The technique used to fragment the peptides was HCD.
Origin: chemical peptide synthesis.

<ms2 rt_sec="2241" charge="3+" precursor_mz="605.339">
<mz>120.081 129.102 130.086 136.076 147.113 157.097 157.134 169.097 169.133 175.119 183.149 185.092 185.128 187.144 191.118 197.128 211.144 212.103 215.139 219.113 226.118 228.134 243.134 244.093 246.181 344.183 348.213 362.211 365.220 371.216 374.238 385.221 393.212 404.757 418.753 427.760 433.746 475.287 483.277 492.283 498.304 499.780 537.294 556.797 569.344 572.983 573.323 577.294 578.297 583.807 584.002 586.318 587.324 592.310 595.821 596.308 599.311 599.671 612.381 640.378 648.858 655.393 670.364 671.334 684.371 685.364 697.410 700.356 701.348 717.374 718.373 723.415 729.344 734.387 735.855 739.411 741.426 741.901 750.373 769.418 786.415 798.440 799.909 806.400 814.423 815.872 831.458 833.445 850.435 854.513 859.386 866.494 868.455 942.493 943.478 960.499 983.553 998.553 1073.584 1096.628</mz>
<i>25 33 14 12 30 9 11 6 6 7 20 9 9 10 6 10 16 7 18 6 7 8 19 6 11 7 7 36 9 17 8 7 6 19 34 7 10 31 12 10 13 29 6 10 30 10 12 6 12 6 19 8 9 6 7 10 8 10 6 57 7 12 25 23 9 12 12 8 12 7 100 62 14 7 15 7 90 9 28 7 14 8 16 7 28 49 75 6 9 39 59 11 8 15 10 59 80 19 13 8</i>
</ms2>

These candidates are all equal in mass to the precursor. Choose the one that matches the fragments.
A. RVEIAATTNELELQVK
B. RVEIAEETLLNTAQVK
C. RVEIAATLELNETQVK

(C)
The matched b and y ions number 11 for A, 7 for B and 21 for C.

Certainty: 0.99
Peaks accounted for:
| m/z | ion |
|---|---|
| 147.113 | y1 |
| 246.181 | y2 |
| 374.238 | y3 |
| 475.287 | y4 |
| 718.373 | y6 |
| 831.458 | y7 |
| 960.499 | y8 |
| 1073.584 | y9 |
| 537.294 | y9²⁺ |
| 385.221 | b3 |
| 498.304 | b4 |
| 569.344 | b5 |
| 640.378 | b6 |
| 741.426 | b7 |
| 371.216 | b7²⁺ |
| 854.513 | b8 |
| 427.760 | b8²⁺ |
| 983.553 | b9 |
| 492.283 | b9²⁺ |
| 1096.628 | b10 |
| 670.364 | b12²⁺ |
| 129.102 | y1-H2O |
| 130.086 | y1-NH3 |
| 586.318 | y5-H2O |
| 700.356 | y6-H2O |
| 701.348 | y6-NH3 |
| 814.423 | y7-NH3 |
| 942.493 | y8-H2O |
| 943.478 | y8-NH3 |
| 120.081 | b2-NH3²⁺ |
| 723.415 | b7-H2O |
| 362.211 | b7-H2O²⁺ |
| 418.753 | b8-H2O²⁺ |
| 483.277 | b9-H2O²⁺ |
| 612.381 | a6 |
| 599.671 | parent-NH3³⁺ |
| 157.134 | int(IA-CO) |
| 185.128 | int(IA) |
| 187.144 | int(TL-CO) |
| 197.128 | int(TL-H2O) |
| 215.139 | int(TL) |
| 228.134 | int(LN) |
| 243.134 | int(EI) |
| 244.093 | int(NE) |
| 344.183 | int(TLE) |